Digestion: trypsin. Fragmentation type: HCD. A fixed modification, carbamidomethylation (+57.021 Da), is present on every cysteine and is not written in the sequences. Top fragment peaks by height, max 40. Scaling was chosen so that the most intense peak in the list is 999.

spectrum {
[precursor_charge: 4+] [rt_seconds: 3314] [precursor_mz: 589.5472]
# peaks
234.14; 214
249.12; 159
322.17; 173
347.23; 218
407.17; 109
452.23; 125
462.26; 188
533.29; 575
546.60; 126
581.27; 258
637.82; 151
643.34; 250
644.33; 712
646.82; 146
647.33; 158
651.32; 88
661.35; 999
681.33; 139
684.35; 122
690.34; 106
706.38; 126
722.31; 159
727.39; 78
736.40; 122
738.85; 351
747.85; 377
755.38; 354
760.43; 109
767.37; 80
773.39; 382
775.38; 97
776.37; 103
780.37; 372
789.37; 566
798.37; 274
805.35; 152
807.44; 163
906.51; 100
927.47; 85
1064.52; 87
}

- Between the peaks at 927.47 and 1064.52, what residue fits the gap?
  The spacing comes out at 137.05. That corresponds to histidine (H), residue mass 137.06.

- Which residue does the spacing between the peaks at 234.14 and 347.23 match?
  The difference is 113.09, which corresponds to leucine or isoleucine (L/I), residue mass 113.08.

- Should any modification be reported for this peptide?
  None.

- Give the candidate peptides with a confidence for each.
  EFPRTAAPGHDLSDTVQADLSK, 99%

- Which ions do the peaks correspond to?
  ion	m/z
y6	661.35
y6-NH3	644.33
y5	533.29
b15-H2O++	789.37
b7	773.39
b14++	747.85
b7-H2O	755.38
b14-H2O++	738.85
b15++	798.37
b11-H2O++	581.27
y6-H2O	643.34
y3	347.23
y2	234.14
y4	462.26
y6-H2O++	322.17
a2	249.12
b12++ isotope	647.33
b12-H2O++	637.82
b12++	646.82
b13-H2O++	681.33
b6-H2O	684.35
int(PGHD)	407.17
y7	760.43
b13++	690.34
b10	1064.52
b9	927.47

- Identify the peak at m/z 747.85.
  Assignment for m/z 747.85: b14++, i.e. the first 14 residues (EFPRTAAPGHDLSD), charge 2+.

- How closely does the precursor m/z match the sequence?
  Calculation gives m/z 589.5448, hence an error of +4.0 ppm.

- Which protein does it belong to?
  Leucine-rich repeat and calponin homology domain-containing protein 1 (LRCH1, Q9Y2L9), residues 85 to 106.